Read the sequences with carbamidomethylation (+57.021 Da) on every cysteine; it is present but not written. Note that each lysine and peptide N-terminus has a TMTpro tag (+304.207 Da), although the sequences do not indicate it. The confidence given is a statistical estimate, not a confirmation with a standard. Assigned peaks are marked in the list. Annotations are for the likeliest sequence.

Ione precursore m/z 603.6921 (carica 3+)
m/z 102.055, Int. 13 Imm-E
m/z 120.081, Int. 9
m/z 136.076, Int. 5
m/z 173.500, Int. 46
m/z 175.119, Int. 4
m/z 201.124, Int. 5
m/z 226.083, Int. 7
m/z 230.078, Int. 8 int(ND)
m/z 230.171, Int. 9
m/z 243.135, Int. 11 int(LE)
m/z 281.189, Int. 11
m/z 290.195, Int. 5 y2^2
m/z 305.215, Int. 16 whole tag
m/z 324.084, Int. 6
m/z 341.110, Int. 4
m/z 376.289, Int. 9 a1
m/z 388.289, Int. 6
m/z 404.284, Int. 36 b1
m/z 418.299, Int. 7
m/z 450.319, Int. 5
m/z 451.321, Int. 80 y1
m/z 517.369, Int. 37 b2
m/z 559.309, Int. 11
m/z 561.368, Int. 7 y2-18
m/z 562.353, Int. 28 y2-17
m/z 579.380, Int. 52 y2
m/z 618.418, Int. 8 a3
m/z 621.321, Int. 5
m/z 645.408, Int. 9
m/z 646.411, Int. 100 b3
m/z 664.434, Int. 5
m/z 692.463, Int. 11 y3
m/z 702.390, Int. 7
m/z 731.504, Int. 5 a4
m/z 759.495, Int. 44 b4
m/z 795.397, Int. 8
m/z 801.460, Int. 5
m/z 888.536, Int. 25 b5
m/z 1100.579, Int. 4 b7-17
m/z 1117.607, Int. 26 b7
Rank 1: VLELENDLQK [99%]
Modified residues: only the fixed ones; Molecular formula: C68[13C]14H139N15[15N]4O25; Monoisotopic mass: 1808.0541 Da; Intensity explained: 75%; Backbone bonds with an ion: 8 of 9; Protein match: Huntingtin-interacting protein 1 (Hip1, Q8VD75); Protein positions: 979-988; Measured neutral mass: 1808.054 Da

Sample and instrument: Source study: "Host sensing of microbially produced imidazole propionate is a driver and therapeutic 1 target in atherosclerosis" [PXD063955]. organism=Mus musculus. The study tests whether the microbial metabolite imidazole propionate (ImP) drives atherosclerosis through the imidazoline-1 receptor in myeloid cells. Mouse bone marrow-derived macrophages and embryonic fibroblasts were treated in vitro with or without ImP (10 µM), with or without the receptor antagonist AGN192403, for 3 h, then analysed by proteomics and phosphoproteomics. Proteins were proteolysed with trypsin. The instrument was Orbitrap Fusion, and the fragmentation method was HCD.